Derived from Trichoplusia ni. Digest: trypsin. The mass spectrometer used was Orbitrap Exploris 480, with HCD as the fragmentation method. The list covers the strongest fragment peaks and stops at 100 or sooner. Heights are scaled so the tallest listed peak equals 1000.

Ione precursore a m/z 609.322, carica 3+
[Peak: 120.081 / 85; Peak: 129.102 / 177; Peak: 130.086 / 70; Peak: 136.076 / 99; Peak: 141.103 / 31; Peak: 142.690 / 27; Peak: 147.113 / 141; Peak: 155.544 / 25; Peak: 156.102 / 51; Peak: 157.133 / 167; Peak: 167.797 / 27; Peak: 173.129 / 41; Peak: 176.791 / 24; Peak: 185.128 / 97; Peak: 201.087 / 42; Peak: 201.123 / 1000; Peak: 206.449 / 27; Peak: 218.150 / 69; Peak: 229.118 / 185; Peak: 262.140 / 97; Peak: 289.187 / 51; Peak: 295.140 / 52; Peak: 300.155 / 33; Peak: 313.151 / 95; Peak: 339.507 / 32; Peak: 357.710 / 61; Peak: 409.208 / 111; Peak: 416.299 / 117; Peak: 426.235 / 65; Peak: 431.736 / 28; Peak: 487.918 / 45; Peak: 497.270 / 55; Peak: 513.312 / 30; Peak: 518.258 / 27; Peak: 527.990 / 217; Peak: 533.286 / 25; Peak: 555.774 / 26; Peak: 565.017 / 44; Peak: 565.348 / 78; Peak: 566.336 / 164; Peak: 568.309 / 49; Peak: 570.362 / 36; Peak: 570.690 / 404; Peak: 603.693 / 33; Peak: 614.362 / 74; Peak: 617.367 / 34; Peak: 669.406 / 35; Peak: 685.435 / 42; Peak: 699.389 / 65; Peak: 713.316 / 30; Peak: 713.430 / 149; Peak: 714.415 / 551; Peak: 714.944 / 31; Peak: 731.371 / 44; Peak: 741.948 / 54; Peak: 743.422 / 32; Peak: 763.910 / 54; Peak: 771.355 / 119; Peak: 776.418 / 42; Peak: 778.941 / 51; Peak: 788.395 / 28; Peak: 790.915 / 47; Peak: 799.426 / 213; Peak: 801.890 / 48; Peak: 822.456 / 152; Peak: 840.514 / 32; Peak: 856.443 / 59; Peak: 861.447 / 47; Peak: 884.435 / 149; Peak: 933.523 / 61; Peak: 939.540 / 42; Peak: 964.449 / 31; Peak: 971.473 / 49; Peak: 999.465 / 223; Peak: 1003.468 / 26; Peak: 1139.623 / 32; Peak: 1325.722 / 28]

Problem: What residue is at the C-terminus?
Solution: That is lysine (K).

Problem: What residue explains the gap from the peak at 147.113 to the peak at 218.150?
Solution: Here the gap is 71.037, a match for alanine (A) with its residue mass of 71.037.

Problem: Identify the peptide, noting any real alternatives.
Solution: DIAEWRNNIPTNLAAK, 0.99

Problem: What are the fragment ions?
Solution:
* 129.102 = y(1)-H2O
* 130.086 = y(1)-NH3
* 147.113 = y(1)
* 201.123 = a(2)
* 218.150 = y(2)
* 229.118 = b(2)
* 289.187 = y(3)
* 295.140 = internal PTN-H2O
* 300.155 = b(3)
* 313.151 = internal PTN
* 357.710 = y(7)++
* 426.235 = internal NIPT
* 497.270 = internal PTNLA
* 533.286 = y(14)+++
* 568.309 = internal PTNLAA
* 617.367 = y(6)
* 699.389 = y(12)++
* 714.415 = y(7)
* 763.910 = y(13)++
* 790.915 = y(14)-NH3++
* 799.426 = y(14)++
* 971.473 = a(8)
* 999.465 = b(8)